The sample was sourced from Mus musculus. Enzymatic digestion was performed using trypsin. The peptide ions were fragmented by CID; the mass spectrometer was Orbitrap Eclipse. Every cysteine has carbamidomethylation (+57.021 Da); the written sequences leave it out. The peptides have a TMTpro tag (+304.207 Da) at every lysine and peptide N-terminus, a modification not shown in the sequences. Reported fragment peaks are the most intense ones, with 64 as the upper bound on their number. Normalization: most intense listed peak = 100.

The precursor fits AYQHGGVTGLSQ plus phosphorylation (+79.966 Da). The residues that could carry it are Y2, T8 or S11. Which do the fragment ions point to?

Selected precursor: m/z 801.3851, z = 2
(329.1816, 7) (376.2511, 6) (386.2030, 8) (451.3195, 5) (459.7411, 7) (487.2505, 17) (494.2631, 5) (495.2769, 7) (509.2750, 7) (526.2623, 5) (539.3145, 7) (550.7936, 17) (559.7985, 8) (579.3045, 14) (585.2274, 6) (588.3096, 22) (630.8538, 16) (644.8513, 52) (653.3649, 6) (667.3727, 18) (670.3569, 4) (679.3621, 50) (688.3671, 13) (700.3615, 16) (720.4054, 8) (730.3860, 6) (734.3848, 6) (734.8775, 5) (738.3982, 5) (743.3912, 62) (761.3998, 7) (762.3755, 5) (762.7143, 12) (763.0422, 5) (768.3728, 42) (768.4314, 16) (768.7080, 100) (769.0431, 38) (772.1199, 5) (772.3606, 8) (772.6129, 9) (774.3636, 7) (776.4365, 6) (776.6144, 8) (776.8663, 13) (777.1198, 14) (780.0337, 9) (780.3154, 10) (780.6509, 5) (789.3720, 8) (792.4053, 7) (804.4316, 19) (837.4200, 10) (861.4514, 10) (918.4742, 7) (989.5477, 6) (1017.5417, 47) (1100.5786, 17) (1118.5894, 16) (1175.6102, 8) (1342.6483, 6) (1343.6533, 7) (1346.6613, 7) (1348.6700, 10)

So it is S11: AYQHGGVTGLS(+79.97)Q. The modification must be on S11, not on T8, to fit b9(2+) at 588.3096, b10(2+) at 644.8513 and b8 at 1118.5894. A fit to b9(2+) at 588.3096, b10(2+) at 644.8513 and b7 at 1017.5417 is obtained with S11 and not with Y2.

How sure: very high
Peak identities: y3-H3PO4 (329.1816), b1 (376.2511), y4-H3PO4 (386.2030), b6(2+) (459.7411), y5-H3PO4 (487.2505), b7(2+) (509.2750), b2 (539.3145), b8-H2O(2+) (550.7936), b8(2+) (559.7985), b9-H2O(2+) (579.3045), y5 (585.2274), b9(2+) (588.3096), b10(2+) (644.8513), b3 (667.3727), b11-H3PO4(2+) (679.3621), y8-H3PO4 (700.3615), a4 (776.4365), b4 (804.4316), y9-H3PO4 (837.4200), b5 (861.4514), b6 (918.4742), a7 (989.5477), b7 (1017.5417), b8-H2O (1100.5786), b8 (1118.5894), b9 (1175.6102)